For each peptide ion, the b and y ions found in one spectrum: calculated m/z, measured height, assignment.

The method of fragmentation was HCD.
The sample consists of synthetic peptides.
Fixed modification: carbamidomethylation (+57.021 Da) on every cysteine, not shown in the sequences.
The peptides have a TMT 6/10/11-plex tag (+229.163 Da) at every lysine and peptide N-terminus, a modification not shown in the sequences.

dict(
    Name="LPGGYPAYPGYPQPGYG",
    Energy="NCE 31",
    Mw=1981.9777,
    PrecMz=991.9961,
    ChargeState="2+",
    ms2={239.103: (130, "y2"), 296.124: (60, "y3"), 343.254: (190, "b1"), 393.177: (999, "y4"), 440.307: (10, "b2"), 497.328: (10, "b3"), 521.235: (10, "y5"), 554.350: (50, "b4"), 618.288: (170, "y6"), 717.413: (300, "b5"), 781.352: (20, "y7"), 814.466: (20, "b6"), 885.503: (230, "b7"), 935.426: (120, "y9"), 1048.567: (529, "b8"), 1098.489: (10, "y10"), 1202.641: (70, "b10"), 1365.704: (200, "b11"), 1590.815: (60, "b13")}
)

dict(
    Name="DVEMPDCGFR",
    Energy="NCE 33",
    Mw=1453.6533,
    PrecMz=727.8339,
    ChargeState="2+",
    ms2={175.119: (280, "y1"), 322.187: (20, "y2"), 345.197: (460, "b1"), 379.209: (40, "y3"), 444.266: (190, "b2"), 539.240: (999, "y4"), 573.308: (979, "b3"), 654.266: (10, "y5"), 704.349: (470, "b4"), 751.319: (150, "y6"), 882.360: (140, "y7"), 916.428: (470, "b6"), 1011.402: (90, "y8"), 1076.459: (20, "b7"), 1110.471: (140, "y9"), 1133.480: (50, "b8"), 1280.549: (30, "b9")}
)

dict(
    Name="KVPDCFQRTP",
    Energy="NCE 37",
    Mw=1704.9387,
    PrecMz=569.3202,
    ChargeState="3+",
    ms2={116.071: (190, "y1"), 217.118: (90, "y2"), 294.218: (599, "b1^2+"), 343.752: (509, "b2^2+"), 373.219: (50, "y3"), 449.792: (999, "b4^2+"), 501.278: (60, "y4"), 510.732: (30, "y8^2+"), 529.807: (300, "b5^2+"), 587.428: (150, "b1"), 603.341: (190, "b6^2+"), 648.346: (50, "y5"), 667.371: (190, "b7^2+"), 686.497: (50, "b2"), 808.377: (410, "y6"), 923.404: (90, "y7"), 1020.457: (340, "y8"), 1119.525: (80, "y9")}
)

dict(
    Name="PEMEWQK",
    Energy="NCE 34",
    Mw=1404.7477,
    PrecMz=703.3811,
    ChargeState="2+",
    ms2={327.223: (30, "b1"), 376.276: (849, "y1"), 456.266: (849, "b2"), 504.334: (559, "y2"), 587.306: (420, "b3"), 690.414: (869, "y3"), 716.349: (999, "b4"), 819.456: (290, "y4"), 902.428: (310, "b5"), 950.497: (360, "y5"), 1030.487: (260, "b6"), 1079.539: (90, "y6")}
)

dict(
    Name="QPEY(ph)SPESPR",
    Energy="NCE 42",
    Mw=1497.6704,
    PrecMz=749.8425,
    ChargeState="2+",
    ms2={175.119: (280, "y1"), 272.172: (440, "y2"), 358.229: (999, "b1"), 359.204: (480, "y3"), 455.282: (20, "b2"), 488.246: (20, "y4"), 571.232: (40, "y9^2+"), 584.324: (170, "b3"), 585.299: (190, "y5"), 672.331: (70, "y6"), 827.354: (90, "b4"), 914.386: (100, "b5"), 915.361: (120, "y7"), 1140.481: (30, "b7"), 1141.456: (360, "y9")}
)

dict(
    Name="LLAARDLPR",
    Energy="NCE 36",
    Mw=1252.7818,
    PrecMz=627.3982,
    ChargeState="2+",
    ms2={175.119: (509, "y1"), 272.172: (190, "y2"), 343.254: (220, "b1"), 377.760: (30, "b5^2+"), 385.256: (999, "y3"), 435.274: (180, "b6^2+"), 456.338: (130, "b2"), 491.816: (40, "b7^2+"), 500.283: (90, "y4"), 527.375: (80, "b3"), 540.342: (70, "b8^2+"), 598.413: (40, "b4"), 754.514: (60, "b5"), 869.541: (829, "b6"), 911.542: (90, "y8"), 982.625: (100, "b7")}
)

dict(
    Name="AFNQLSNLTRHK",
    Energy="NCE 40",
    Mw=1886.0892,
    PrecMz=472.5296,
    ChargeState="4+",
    ms2={257.171: (100, "y2^2+"), 301.207: (809, "b1"), 335.222: (40, "y3^2+"), 376.276: (450, "y1"), 385.745: (110, "y4^2+"), 442.287: (140, "y5^2+"), 448.276: (689, "b2"), 499.309: (260, "y6^2+"), 513.335: (310, "y2"), 542.825: (999, "y7^2+"), 562.319: (509, "b3"), 599.367: (220, "y8^2+"), 663.396: (60, "y9^2+"), 669.436: (10, "y3"), 690.377: (300, "b4"), 770.483: (20, "y4")}
)

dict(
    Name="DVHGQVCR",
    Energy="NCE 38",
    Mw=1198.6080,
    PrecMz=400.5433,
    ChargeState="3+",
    ms2={175.119: (260, "y1"), 291.166: (180, "b3^2+"), 319.677: (100, "b4^2+"), 335.150: (110, "y2"), 345.197: (999, "b1"), 378.682: (130, "y6^2+"), 383.706: (80, "b5^2+"), 434.218: (150, "y3"), 444.266: (669, "b2"), 562.277: (130, "y4"), 581.324: (40, "b3"), 619.298: (599, "y5"), 638.346: (50, "b4"), 756.357: (30, "y6")}
)

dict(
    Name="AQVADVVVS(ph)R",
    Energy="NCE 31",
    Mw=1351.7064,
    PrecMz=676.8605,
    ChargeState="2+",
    ms2={175.119: (140, "y1"), 301.207: (230, "b1"), 342.117: (10, "y2"), 429.266: (280, "b2"), 528.334: (170, "b3"), 599.371: (100, "b4"), 714.398: (999, "b5"), 813.467: (320, "b6"), 912.535: (190, "b7"), 1011.604: (20, "b8")}
)

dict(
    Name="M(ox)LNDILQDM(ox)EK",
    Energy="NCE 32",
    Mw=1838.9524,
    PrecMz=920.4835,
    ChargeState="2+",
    ms2={376.276: (999, "y1"), 377.206: (500, "b1"), 490.290: (166, "b2"), 505.318: (333, "y2"), 652.354: (666, "y3"), 719.360: (833, "b4"), 767.381: (166, "y4"), 832.444: (500, "b5"), 895.439: (333, "y5"), 945.528: (333, "b6"), 1008.523: (333, "y6"), 1121.607: (333, "y7"), 1188.613: (333, "b8")}
)

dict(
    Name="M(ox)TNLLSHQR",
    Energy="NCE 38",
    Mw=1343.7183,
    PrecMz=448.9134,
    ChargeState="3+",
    ms2={175.119: (260, "y1"), 220.622: (120, "y3^2+"), 264.138: (90, "y4^2+"), 303.178: (160, "y2"), 320.680: (40, "y5^2+"), 377.206: (130, "b1"), 440.236: (220, "y3"), 478.253: (80, "b2"), 527.268: (999, "y4"), 592.296: (480, "b3"), 640.353: (360, "y5"), 705.380: (170, "b4"), 753.437: (50, "y6")}
)